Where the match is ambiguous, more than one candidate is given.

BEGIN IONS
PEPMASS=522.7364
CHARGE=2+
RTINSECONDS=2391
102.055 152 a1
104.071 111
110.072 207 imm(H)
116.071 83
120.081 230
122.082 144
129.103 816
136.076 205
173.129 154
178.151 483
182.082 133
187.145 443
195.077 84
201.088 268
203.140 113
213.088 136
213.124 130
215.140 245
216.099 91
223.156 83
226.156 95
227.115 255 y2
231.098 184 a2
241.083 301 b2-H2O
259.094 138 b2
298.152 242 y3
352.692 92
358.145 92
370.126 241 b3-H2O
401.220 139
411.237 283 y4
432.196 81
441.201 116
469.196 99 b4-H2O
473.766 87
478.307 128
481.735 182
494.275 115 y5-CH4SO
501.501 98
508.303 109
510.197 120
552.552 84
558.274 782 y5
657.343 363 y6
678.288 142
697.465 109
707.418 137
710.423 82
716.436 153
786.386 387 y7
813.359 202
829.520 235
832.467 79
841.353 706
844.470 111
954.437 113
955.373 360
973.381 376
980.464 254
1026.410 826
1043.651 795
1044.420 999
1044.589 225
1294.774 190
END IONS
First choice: EEEVM(ox)IAHA, very high, 99%
Mods: oxidation on M5; Molecular formula: C43H69N11O17S; Bond coverage: 6 of 8; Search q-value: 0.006; Protein match: Zinc transporter ZIP6 (SLC39A6, Q13433); Protein's organism: Homo sapiens; Residues the ladder does not order: H8-A9

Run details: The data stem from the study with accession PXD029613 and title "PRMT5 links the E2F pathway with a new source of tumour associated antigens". Taxon: Homo sapiens. No protease digestion was performed before the peptides were measured. Acquisition was done on Orbitrap Fusion Lumos.